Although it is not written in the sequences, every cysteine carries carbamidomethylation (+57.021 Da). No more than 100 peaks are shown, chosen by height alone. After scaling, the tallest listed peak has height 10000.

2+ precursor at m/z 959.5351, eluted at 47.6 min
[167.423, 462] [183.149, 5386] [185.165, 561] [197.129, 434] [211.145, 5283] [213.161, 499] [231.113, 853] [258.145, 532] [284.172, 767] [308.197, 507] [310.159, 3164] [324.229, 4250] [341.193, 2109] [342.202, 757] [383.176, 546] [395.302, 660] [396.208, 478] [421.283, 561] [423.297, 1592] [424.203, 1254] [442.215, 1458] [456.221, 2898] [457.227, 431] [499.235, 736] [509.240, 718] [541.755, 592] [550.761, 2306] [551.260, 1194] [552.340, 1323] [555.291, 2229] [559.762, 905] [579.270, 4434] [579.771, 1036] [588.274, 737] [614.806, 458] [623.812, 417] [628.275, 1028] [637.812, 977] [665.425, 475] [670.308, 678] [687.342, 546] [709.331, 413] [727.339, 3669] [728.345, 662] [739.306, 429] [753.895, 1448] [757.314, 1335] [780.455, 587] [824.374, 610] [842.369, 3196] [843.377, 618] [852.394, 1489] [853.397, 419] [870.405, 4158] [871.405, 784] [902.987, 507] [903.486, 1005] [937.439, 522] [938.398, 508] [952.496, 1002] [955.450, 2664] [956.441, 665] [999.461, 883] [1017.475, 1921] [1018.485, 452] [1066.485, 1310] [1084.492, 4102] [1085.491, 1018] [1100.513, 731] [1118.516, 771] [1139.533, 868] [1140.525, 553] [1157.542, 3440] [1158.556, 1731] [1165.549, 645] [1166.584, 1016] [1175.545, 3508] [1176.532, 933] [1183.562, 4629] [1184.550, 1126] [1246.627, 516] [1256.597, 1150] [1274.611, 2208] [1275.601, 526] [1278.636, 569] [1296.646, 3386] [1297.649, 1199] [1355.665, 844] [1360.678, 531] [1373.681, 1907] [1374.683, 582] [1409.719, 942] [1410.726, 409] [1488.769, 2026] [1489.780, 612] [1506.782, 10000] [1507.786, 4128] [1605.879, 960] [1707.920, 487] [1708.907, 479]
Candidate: LPPLLNIPYINFDFNK (prob. 85%); or another sequence or form (prob. 15%)
Mods: none
Calculated mass: 1917.0400 Da
Share of listed intensity explained: 13%
Bond coverage: 6 of 15
Fragment ions: [(183.149, "a2"), (211.145, "b2"), (308.197, "b3"), (421.283, "b4"), (670.308, "y5"), (902.987, "y15^2+"), (903.486, "y15^2+ M+1"), (1139.533, "y9-18"), (1157.542, "y9"), (1707.920, "y14")]

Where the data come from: Recorded for this sample: organism: Plasmodium falciparum; strain: NF54; extract: streptavidin pull-down of biotinylated proteins; method: nanoLC-MS/MS Orbitrap Exploris 480 DDA positive mode. The proteins had been digested by trypsin. Fragmentation | HCD.